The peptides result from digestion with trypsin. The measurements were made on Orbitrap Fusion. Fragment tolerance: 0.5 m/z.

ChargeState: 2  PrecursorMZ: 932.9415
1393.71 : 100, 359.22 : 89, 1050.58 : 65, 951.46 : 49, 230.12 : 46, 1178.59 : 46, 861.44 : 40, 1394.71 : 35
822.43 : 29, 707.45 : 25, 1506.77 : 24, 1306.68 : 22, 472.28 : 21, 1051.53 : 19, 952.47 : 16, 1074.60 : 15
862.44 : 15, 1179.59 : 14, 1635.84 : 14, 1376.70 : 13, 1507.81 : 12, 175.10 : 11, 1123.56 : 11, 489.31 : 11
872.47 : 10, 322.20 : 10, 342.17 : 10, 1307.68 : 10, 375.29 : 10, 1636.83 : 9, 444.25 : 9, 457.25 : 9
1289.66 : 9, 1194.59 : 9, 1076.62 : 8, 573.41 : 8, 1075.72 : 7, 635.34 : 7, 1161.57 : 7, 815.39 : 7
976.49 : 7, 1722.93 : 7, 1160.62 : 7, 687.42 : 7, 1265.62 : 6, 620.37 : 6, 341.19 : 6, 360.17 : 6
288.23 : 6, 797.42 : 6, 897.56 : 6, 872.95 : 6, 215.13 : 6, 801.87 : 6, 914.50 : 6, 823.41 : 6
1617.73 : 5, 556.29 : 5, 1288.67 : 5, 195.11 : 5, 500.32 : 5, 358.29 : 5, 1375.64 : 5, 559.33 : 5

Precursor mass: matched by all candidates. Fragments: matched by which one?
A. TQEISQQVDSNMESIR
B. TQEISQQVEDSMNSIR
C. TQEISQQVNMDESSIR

The answer is B. Number of matched b and y ions: 18 for A, 22 for B and 17 for C.

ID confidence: near certain, 99%
Peak assignments: 175.10 y1 | 288.23 y2 | 375.29 y3 | 489.31 y4 | 620.37 y5 | 707.45 y6 | 822.43 y7 | 951.46 y8 | 1050.58 y9 | 1178.59 y10 | 1306.68 y11 | 1393.71 y12 | 1506.77 y13 | 1635.84 y14 | 230.12 b2 | 359.22 b3 | 472.28 b4 | 559.33 b5 | 687.42 b6 | 815.39 b7 | 914.50 b8 | 1376.70 b12 | 358.29 y3-NH3 | 1160.62 y10-H2O | 1161.57 y10-NH3 | 1288.67 y11-H2O | 1289.66 y11-NH3 | 1375.64 y12-H2O | 1617.73 y14-H2O | 341.19 b3-H2O | 342.17 b3-NH3 | 797.42 b7-H2O | 897.56 b8-NH3 | 444.25 a4 | 360.17 b3 M+1 | 823.41 y7 M+1 | 952.47 y8 M+1 | 1051.53 y9 M+1 | 1179.59 y10 M+1 | 1307.68 y11 M+1 | 1394.71 y12 M+1 | 1507.81 y13 M+1 | 1636.83 y14 M+1